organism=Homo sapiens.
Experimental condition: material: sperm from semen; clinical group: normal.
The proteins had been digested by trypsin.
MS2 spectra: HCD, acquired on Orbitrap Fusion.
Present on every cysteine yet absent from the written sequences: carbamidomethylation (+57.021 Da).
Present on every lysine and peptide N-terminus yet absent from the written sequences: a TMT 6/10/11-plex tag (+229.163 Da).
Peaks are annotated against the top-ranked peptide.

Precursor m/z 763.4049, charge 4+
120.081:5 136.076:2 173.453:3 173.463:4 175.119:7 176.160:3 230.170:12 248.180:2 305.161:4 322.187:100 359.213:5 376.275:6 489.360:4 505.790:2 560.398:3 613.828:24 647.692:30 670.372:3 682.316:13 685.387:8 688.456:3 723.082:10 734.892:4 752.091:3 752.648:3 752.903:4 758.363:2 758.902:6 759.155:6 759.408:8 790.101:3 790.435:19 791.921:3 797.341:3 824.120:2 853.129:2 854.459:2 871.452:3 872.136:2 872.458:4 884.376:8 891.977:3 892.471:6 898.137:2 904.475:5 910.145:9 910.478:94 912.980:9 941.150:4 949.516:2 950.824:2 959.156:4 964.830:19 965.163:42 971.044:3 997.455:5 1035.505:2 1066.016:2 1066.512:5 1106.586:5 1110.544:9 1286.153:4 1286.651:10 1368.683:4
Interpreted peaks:
175.12 → y1
322.19 → y2
682.32 → y6
797.34 → y7
884.38 → y8
997.46 → y9
1110.54 → y10
791.92 → y12 2+
912.98 → y14 2+
854.46 → y18 3+
898.14 → y19 3+
359.21 → b1
505.79 → b4 2+
613.83 → b6 2+
670.37 → b7 2+
734.89 → b8 2+
971.04 → b10 2+
647.69 → b10 3+
685.39 → b11 3+
723.08 → b12 3+
752.09 → b13 3+
790.44 → b14 3+
824.12 → b15 3+
853.13 → b16 3+
872.14 → b17 3+
910.48 → b18 3+
305.16 → y2-NH3
904.48 → y14-NH3 2+
758.90 → p-H2O 4+
759.16 → p-NH3 4+
120.08 → immonium F
136.08 → immonium Y
230.17 → intact tag
759.41 → p-NH3 4+ 13C
Best match: EMYKTDLEKDIISDTSGDFR
Confidence in the match: very high, 99%
Explained intensity: 71%
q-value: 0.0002
Neutral mass: 3049.590 Da
Stretches of unproven order: Y3-K4, T5-D6, K9-D10